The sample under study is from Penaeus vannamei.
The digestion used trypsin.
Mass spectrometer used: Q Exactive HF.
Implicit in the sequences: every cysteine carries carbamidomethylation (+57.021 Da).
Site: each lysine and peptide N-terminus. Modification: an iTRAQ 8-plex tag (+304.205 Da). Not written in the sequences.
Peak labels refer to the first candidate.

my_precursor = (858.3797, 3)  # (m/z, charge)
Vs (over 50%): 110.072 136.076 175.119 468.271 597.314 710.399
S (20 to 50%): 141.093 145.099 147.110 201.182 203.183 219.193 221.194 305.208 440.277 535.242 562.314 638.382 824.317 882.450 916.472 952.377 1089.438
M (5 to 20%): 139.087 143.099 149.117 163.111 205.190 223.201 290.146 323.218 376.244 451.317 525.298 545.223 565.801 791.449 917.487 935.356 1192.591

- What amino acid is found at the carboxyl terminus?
  Arginine, symbol R.

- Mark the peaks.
  468.27 b(1)+, 136.08 Imm-Y, 175.12 y(1)+, 110.07 Imm-H, 824.32 y(7)+, 916.47 b(5)+, 952.38 y(8)+, 535.24 y(5)+, 440.28 a(1)+, 1089.44 y(9)+, 638.38 b(3)+, 525.30 b(2)+, 545.22 y(9)++, 1192.59 b(7)+, 935.36 y(8)-NH3+, 290.15 y(2)+

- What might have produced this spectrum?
  YGLYDFEYEHQCQ[Deamidated]GTSDR (almost certain, 98%)

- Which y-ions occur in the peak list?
  y1, y2, y5, y7, y8 and y9.

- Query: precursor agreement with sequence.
  The m/z should be 858.3779 in theory, so the error is +2.1 ppm.